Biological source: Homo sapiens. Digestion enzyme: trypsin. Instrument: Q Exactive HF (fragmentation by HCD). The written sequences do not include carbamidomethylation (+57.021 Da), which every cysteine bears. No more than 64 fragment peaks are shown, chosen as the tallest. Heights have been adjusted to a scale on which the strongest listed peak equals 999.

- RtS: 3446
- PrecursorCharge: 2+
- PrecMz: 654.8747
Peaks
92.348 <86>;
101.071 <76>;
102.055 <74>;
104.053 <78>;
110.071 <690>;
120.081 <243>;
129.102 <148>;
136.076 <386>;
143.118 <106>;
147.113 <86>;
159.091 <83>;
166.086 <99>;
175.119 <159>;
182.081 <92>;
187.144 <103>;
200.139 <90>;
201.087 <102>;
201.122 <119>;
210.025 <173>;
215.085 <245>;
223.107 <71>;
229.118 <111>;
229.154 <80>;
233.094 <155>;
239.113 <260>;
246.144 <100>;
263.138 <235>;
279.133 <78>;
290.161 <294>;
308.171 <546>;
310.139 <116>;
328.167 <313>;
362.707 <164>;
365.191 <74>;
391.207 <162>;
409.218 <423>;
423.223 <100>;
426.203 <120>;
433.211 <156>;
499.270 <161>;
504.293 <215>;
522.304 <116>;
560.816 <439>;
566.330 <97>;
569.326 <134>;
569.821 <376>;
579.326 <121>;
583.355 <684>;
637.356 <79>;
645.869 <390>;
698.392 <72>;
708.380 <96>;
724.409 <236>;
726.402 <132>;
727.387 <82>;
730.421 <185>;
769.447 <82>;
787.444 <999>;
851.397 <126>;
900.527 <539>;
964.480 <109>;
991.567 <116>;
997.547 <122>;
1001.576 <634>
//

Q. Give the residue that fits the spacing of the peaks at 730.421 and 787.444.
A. Gap 57.023: glycine (G), residue mass 57.021.

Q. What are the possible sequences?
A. GIHTLGFPPTIR, probability 0.99

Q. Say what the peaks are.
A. 110.07 imm(H); 120.08 imm(F); 143.12 a2; 175.12 y1; 239.11 HT internal; 308.17 b3; 391.21 b4-H2O; 409.22 b4; 504.29 b5-H2O; 522.30 b5; 560.82 y10-H2O 2+; 566.33 y5-NH3; 569.82 y10 2+; 579.33 b6; 583.36 y5; 645.87 precursor-H2O 2+; 708.38 b7-H2O; 730.42 y6; 787.44 y7; 900.53 y8; 1001.58 y9

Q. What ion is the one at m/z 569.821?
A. For m/z 569.821, the assignment is y10 2+: the last 10 residues (HTLGFPPTIR), charge 2+.

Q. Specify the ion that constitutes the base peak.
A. Peak at m/z 787.444, assigned y7: the last 7 residues (GFPPTIR), charge 1+.

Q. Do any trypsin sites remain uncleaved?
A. No.